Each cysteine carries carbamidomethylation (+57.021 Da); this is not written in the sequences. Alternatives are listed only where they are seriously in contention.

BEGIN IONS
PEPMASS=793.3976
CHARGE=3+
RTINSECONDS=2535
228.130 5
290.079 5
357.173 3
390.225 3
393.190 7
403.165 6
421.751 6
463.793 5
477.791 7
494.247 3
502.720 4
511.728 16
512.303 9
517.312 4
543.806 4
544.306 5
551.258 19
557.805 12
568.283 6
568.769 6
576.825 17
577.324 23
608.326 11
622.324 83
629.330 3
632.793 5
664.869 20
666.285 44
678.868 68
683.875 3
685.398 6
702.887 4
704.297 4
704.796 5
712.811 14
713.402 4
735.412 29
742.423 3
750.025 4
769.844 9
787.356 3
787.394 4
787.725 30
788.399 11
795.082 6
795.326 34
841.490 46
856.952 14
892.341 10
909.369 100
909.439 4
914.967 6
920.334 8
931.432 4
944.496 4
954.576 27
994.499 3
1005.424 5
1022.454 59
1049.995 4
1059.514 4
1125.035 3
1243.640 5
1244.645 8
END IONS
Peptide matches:
1. LAGFKPAGVICEILNEDGTMSR: firm, 99%
Modified residues: only the fixed ones | Molecular formula: C102H168N28O33S2 | Calculated mass: 2377.1770 Da | Error: -2.5 ppm | Explained intensity: 76% | Bonds covered: 13 of 21 | Measured neutral mass: 2377.171 Da | Order not fixed by the main ion series: L1-K5, P6-A7, G18-T19, M20-R22
Assignments: {"int(CE)": 290.08, "int(LNE)": 357.17, "y3": 393.19, "int(ICE)": 403.17, "b10^2+": 477.79, "y9-H2O^2+": 502.72, "y9^2+": 511.73, "b5": 517.31, "y5": 551.26, "b11^2+": 557.81, "b12^2+": 622.32, "y11^2+": 632.79, "y6": 666.29, "b13^2+": 678.87, "b7": 685.40, "y12-NH3^2+": 704.30, "y12-NH3^2+ 13C": 704.80, "y12^2+": 712.81, "b14^2+": 735.41, "b8": 742.42, "p-H2O^3+": 787.39, "p-NH3^3+": 787.73, "y7": 795.33, "b9": 841.49, "b16^2+": 856.95, "y8-NH3": 892.34, "y8": 909.37, "y17^2+": 931.43, "b10": 954.58, "y9-NH3": 1005.42, "y9": 1022.45, "b12": 1243.64}

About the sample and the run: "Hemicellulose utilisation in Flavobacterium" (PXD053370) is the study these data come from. organism=Flavobacterium sp. F52. The sample: strain: DSM2064 (UW101); material: whole cells; medium: minimal A medium with glucose. Proteins were digested with trypsin. Mass spectrometer: Orbitrap Fusion.